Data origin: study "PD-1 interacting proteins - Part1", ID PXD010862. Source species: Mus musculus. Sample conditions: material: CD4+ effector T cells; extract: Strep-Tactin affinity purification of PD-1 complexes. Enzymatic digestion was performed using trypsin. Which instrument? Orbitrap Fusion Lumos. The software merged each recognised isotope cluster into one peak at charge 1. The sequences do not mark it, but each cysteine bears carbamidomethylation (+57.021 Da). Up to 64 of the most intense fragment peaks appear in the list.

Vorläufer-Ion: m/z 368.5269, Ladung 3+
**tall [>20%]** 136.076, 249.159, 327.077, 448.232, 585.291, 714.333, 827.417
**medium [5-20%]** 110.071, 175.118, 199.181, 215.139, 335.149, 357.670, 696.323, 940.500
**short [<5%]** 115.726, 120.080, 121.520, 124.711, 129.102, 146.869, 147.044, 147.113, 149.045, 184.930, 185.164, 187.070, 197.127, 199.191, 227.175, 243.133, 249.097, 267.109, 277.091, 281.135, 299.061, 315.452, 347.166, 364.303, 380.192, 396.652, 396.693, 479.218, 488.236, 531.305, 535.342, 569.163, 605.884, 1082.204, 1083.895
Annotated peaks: 175.118 y1 | 335.149 y2 | 448.232 y3 | 585.291 y4 | 714.333 y5 | 357.670 y5(2+) | 827.417 y6 | 940.500 y7 | 696.323 y5-H2O | 249.159 a2 | 199.181 IL-CO internal | 215.139 LE-CO internal | 227.175 IL internal | 243.133 LE internal | 249.097 EH-H2O internal | 267.109 EH internal | 380.192 LEH internal | 110.071 immonium H | 136.076 immonium Y
Match: YILEHLCR (very strong)
Theoretical neutral mass: 1102.5593 Da
Mass error: -0.4 ppm
Intensity explained: 79%
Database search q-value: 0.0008
Protein: ArhGAP9 (Arhgap9, Q1HDU4)
Residues: 585-592
Taxon: Mus musculus
Measured neutral mass: 1102.559 Da